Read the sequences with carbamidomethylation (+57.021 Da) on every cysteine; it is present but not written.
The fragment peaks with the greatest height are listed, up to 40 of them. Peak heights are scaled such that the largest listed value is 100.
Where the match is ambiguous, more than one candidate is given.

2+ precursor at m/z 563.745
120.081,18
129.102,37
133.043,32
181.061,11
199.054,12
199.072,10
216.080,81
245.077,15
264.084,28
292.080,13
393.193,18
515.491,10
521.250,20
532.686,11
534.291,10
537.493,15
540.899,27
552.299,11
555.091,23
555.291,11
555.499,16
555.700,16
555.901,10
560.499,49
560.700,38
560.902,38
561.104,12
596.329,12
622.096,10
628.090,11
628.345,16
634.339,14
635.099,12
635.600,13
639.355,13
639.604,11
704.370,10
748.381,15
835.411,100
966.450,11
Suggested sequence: CMSNLQSRM
Match probability: 0.99
Cleavages seen: 6 of 8 | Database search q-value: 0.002 | Observed mass: 1125.475 Da | Peptide ends: one end was not made by the enzyme | Order not shown by the fragments: S7-M9
Ions assigned:
393.193 → y3
521.250 → y4
634.339 → y5
748.381 → y6
835.411 → y7
966.450 → y8
292.080 → b2
133.043 → a1
264.084 → a2

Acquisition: enzyme=Asp-N. The mass spectrometer used was Orbitrap Exploris 480, with HCD as the fragmentation method.